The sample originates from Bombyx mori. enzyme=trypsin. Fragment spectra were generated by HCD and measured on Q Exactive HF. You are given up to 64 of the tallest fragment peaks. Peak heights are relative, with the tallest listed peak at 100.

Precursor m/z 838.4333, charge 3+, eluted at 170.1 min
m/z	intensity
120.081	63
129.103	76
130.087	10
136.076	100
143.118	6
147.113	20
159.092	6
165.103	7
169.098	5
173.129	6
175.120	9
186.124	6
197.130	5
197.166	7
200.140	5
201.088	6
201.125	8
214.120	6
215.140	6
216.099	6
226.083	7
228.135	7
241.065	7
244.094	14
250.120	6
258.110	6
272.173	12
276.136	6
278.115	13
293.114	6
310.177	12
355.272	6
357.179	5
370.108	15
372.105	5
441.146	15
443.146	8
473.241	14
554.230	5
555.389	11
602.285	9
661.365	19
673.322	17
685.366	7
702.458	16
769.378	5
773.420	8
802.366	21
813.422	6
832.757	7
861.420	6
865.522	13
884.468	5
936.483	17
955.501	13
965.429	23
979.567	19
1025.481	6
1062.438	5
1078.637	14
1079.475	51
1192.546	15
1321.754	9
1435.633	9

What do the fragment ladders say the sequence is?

The 3+ precursor ion, m/z 838.4333, has neutral mass 2512.278 Da.

The y-ion series, read from the C-terminus, with a start of 19.018 (water plus a proton):
y1 147.113: +128.095 = K
y2 310.177: +163.064 = Y
y3 473.241: +163.064 = Y
y4 602.285: +129.044 = E
y5 673.322: +71.037 = A
y6 802.366: +129.044 = E
y7 965.429: +163.063 = Y
y8 1079.475: +114.046 = N
y ion 1435.633: +356.158 = unidentified residues
Last y ion to MH+: 1077.65 = unidentified residues

b series, read from the N-terminus, beginning at a proton (1.007):
b ion 355.272: +354.265 = unidentified residues
b ion 555.389: +200.117 = a gap that may be L/I + S, or T + V (this step gives no order)
b ion 702.458: +147.069 = F
b ion 865.522: +163.064 = Y
b ion 979.567: +114.045 = N
b ion 1078.637: +99.070 = V

Putting the steps together: [354.265 Da][200.117 Da]FYNV[356.158 Da]NYEAEYYK. This is not a full sequence.

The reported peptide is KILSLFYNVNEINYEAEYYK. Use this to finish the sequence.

- KIL: calculated 354.263, observed 354.265
- SL: calculated 200.116, observed 200.117
- NEI: calculated 356.170, observed 356.158
Whole peptide: calculated 2512.253 Da, measured 2512.278.

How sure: 0.99
Assigned peaks:
136.076,immonium Y
129.103,y1-H2O
120.081,immonium F
1079.475,y8
965.429,y7
802.366,y6
147.113,y1
661.365,b11^2
979.567,b8
673.322,y5
702.458,b6
244.094,int(NE)
1078.637,b9
473.241,y3
865.522,b7
278.115,int(YN)
310.177,y2
555.389,b5
130.087,y1-NH3
1435.633,y11
602.285,y4
201.125,int(LS)
228.135,int(IN)
832.757,p-NH3^3
226.083,int(NE-H2O)
214.120,int(NV)
355.272,b3
186.124,int(NV-CO)
173.129,int(LS-CO)
293.114,int(YE)
201.088,int(EA)
250.120,int(YN-CO)
216.099,int(NE-CO)
1062.438,y8-NH3
200.140,int(IN-CO)
357.179,int(NEI)